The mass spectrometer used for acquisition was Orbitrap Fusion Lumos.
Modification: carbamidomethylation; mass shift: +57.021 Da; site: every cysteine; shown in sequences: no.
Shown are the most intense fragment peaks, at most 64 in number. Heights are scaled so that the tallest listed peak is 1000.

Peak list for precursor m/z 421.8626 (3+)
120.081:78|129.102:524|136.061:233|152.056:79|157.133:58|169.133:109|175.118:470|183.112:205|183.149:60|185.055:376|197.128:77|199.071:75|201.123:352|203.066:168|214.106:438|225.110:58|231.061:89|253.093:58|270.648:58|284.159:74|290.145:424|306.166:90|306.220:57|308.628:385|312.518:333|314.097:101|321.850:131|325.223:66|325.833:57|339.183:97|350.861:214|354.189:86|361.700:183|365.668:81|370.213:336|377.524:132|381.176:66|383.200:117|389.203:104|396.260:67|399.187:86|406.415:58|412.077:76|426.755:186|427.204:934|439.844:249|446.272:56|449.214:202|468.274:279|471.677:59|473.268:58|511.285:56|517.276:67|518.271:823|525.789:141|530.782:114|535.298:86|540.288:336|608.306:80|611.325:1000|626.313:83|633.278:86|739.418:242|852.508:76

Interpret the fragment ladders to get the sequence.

Precursor (3+) at m/z 421.8626: neutral mass 1262.566 Da.

We read the y series from the C-terminus, starting from water plus a proton (19.018):
y1 175.118: +156.100 = R
y2 290.145: +115.027 = D
y3 427.204: +137.059 = H
y4 540.288: +113.084 = L/I
y5 611.325: +71.037 = A
y6 739.418: +128.093 = K
y7 852.508: +113.090 = L/I
MH+ minus the last y ion: 411.07 = a gap, left open

b ladder as read from the N-terminus, with a proton (1.007) as the base:
b2 231.061: +230.054 = maybe D + D
b3 412.077: +181.016 = T(+79.97)

Together the steps give [230.054 Da]T[+79.9663]LKALHDR, with each open stretch written as its mass. Each L may be isoleucine.

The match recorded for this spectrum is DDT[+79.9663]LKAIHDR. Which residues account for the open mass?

230.054 Da is DD, whose residues add up to 230.054.
Peptide mass: 1262.566 Da (calculated).

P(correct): 99%
Annotated peaks: 175.118: y1 +R, 290.145: y2 +D, 427.204: y3 +H, 214.106: y3²⁺, 540.288: y4 +I, 270.648: y4²⁺, 611.325: y5 +A, 306.166: y5²⁺, 739.418: y6 +K, 370.213: y6²⁺, 852.508: y7 +L, 426.755: y7²⁺, 231.061: b2 +DD, 412.077: b3 +T[+79.9663], 361.700: y6-NH3²⁺, 468.274: y8-H3PO4²⁺, 525.789: y9-H3PO4²⁺, 314.097: b3-H3PO4, 626.313: b6-H3PO4, 203.066: a2, 389.203: precursor-H3PO4³⁺, 253.093: int HD